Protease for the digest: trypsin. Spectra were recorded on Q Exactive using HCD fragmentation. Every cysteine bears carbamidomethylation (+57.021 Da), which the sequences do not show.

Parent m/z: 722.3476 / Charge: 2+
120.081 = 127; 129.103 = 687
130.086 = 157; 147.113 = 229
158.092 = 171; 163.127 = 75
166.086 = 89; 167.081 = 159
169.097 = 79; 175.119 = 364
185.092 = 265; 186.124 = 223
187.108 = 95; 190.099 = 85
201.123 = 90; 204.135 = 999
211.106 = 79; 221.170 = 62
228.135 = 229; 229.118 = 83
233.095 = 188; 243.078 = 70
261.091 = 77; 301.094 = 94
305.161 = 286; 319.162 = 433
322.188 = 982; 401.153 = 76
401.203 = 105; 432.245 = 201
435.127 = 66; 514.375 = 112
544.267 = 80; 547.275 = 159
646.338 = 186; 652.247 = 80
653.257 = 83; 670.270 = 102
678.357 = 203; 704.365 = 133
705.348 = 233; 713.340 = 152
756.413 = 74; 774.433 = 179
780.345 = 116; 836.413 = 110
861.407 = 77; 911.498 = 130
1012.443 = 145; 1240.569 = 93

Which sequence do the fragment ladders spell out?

The precursor ion at m/z 722.3476 carries charge 2+, so its neutral mass is 1442.681 Da.

y fragments, read from the C-terminus, starting with one water and one proton (19.018):
y1 147.113: +128.095 = K
y2 204.135: +57.022 = G
y3 319.162: +115.027 = D
y4 432.245: +113.083 = L/I
y5 547.275: +115.030 = maybe D
y6 646.338: +99.063 = V
y7 774.433: +128.095 = K
y8 911.498: +137.065 = H
How far from the last y ion to MH+? 532.19 = an unassigned stretch

b ions, from the N-terminus, starting at a proton (1.007):
b2 261.091: +260.084 = maybe E + M; order not shown
b? 670.270: +409.179 = an unassigned stretch
b? 1012.443: +342.173 = maybe R + W; order not shown
b? 1240.569: +228.126 = maybe D + L/I, or E + V; order not shown
Going from the last b ion to the whole peptide (MH+ minus water): 185.11 = maybe G + K; order not shown

Between the cleavages of b 261.091 and y 911.498, by the precursor mass: 272.11 = an unassigned stretch

Together the steps give [gap 260.084][gap 272.11]HKV[gap 115.030]LDGK, with each open stretch written as its mass. Read L as L or I.

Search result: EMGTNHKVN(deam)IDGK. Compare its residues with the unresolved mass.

EM accounts for the 260.084 gap (calc. 260.083).
GTN accounts for the 272.11 gap (calc. 272.112).
N(deam) accounts for the 115.030 gap (calc. 115.027).
Peptide mass: 1442.682 Da (calculated).

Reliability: high
Ion assignments: y1+ (147.113), y2+ (204.135), y3+ (319.162), y4+ (432.245), y5+ (547.275), y6+ (646.338), y7+ (774.433), y8+ (911.498), b2+ (261.091), b6+ (670.270), b9+ (1012.443), b11+ (1240.569), y1-H2O+ (129.103), y1-NH3+ (130.086), y2-H2O+ (186.124), y2-NH3+ (187.108), b2-H2O+ (243.078), b4-H2O+ (401.153), b6-H2O+ (652.247), b7-H2O+ (780.345), a2+ (233.095), precursor-H2O++ (713.340), int N(deam)I-CO (201.123), int N(deam)I (229.118)